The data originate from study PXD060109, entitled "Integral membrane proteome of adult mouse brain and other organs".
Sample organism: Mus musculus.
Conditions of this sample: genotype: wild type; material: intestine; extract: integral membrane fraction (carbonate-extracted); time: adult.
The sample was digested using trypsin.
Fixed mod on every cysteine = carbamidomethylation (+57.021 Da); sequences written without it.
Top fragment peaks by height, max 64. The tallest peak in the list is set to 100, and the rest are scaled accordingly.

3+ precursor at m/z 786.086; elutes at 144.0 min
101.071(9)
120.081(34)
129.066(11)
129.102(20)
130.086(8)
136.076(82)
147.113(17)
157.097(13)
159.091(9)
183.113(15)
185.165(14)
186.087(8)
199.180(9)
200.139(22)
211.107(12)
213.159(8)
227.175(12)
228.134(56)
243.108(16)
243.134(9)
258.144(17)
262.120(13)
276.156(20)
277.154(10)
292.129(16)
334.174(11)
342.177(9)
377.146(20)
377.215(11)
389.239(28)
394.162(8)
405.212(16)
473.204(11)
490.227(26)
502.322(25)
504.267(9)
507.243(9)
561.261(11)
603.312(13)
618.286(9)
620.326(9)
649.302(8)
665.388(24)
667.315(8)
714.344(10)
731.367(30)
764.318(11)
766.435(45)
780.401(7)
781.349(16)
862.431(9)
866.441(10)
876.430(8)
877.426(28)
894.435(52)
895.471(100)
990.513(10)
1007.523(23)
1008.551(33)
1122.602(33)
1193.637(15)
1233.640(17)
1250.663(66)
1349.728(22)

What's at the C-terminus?
That is lysine (K).

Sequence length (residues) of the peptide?
The peptide has 21 residues.

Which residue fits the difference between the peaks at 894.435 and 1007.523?
Taking the difference yields 113.088, in agreement with leucine or isoleucine (L/I), residue mass 113.084.

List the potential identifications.
INFDIAGYIVGANIETYLLEK (prob. 0.99)

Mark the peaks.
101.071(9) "internal-AG-CO"
120.081(34) "F immonium"
129.066(11) "internal-AG"
129.102(20) "y1-H2O"
130.086(8) "y1-NH3"
136.076(82) "Y immonium"
147.113(17) "y1"
157.097(13) "internal-VG"
159.091(9) "?"
183.113(15) "?"
185.165(14) "internal-IV-CO"
186.087(8) "internal-AN"
199.180(9) "internal-LL-CO"
200.139(22) "a2"
211.107(12) "b2-NH3"
213.159(8) "internal-IV"
227.175(12) "internal-LL"
228.134(56) "b2"
243.108(16) "internal-GAN"
243.134(9) "internal-IE"
258.144(17) "y2-H2O"
262.120(13) "internal-NF"
276.156(20) "y2"
277.154(10) "internal-YI"
292.129(16) "internal-AGY"
334.174(11) "internal-GYI"
342.177(9) "internal-VGAN"
377.146(20) "internal-NFD"
377.215(11) "?"
389.239(28) "y3"
394.162(8) "internal-ETY"
405.212(16) "internal-IAGY"
473.204(11) "b4-NH3"
490.227(26) "b4"
502.322(25) "y4"
504.267(9) "?"
507.243(9) "internal-IETY"
561.261(11) "?"
603.312(13) "b5"
618.286(9) "?"
620.326(9) "?"
649.302(8) "?"
665.388(24) "y5"
667.315(8) "?"
714.344(10) "b7-NH3"
731.367(30) "b7"
764.318(11) "?"
766.435(45) "y6"
780.401(7) "parent-NH3+++"
781.349(16) "?"
862.431(9) "?"
866.441(10) "a8"
876.430(8) "b8-H2O"
877.426(28) "?"
894.435(52) "b8"
895.471(100) "y7"
990.513(10) "?"
1007.523(23) "b9"
1008.551(33) "y8"
1122.602(33) "y9"
1193.637(15) "y10"
1233.640(17) "y11-NH3"
1250.663(66) "y11"
1349.728(22) "y12"

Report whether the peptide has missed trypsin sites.
There are none.